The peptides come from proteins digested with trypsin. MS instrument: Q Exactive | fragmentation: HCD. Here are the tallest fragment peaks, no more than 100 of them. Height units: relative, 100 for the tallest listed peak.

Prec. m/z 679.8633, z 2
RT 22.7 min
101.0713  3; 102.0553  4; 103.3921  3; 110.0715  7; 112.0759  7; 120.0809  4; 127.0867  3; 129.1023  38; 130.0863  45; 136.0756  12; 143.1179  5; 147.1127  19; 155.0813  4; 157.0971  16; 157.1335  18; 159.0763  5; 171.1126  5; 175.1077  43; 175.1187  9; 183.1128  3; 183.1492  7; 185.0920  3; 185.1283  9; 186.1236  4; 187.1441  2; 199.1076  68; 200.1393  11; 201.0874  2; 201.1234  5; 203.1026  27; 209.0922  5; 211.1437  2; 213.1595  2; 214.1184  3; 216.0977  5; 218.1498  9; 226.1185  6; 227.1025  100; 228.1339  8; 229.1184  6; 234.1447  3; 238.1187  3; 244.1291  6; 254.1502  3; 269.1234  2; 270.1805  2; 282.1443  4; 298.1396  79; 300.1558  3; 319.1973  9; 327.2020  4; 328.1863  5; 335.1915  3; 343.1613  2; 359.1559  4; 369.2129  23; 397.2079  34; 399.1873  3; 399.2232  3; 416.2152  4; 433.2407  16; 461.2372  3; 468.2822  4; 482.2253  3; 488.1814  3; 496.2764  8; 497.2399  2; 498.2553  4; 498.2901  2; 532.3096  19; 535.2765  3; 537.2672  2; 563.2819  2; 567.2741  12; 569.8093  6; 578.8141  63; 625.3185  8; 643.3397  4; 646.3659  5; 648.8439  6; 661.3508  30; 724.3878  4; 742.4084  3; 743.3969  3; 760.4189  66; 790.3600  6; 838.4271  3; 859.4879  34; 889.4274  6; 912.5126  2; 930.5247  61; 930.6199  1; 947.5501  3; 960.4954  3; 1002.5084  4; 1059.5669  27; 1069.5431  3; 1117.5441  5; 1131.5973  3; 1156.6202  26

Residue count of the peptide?
Peptide length = 13 residues.

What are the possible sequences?
TTPEAVVEVNTAK (firm)

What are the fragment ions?
y1: 147.1127
y2: 218.1498
y3: 319.1973
y4: 433.2407
y5: 532.3096
y6: 661.3508
y7: 760.4189
y8: 859.4879
y9: 930.5247
y10: 1059.5669
y11: 1156.6202
y11^2: 578.8141
b2: 203.1026
b3: 300.1558
y1-18: 129.1023
y1-17: 130.0863
y2-18: 200.1393
y2-17: 201.1234
y4-17: 416.2152
y6-18: 643.3397
y7-18: 742.4084
y7-17: 743.3969
y9-18: 912.5126
y11-18^2: 569.8093
b2-18: 185.0920
b3-18: 282.1443
b5-18: 482.2253
a2: 175.1077
internal-AV-28: 143.1179
internal-AV: 171.1126
internal-VN-28: 186.1236
internal-TP: 199.1076
internal-EA: 201.0874
internal-PE-18: 209.0922
internal-VN: 214.1184
internal-NT: 216.0977
internal-PE: 227.1025
internal-VE: 229.1184
internal-AVV: 270.1805
internal-PEA: 298.1396
internal-VVE: 328.1863
internal-EVN: 343.1613
internal-PEAV: 397.2079
internal-TPEA: 399.1873
internal-EAVV: 399.2232
internal-PEAVV: 496.2764
internal-PEAVVE: 625.3185
Imm-E: 102.0553

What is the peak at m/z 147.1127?
Ion: y1. m/z: 147.1127. Corresponds to the last residue (K), charge 1+.

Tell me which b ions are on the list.
b2 and b3.

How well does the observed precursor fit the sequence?
From the calculated m/z, 679.8617, an error of +2.3 ppm follows.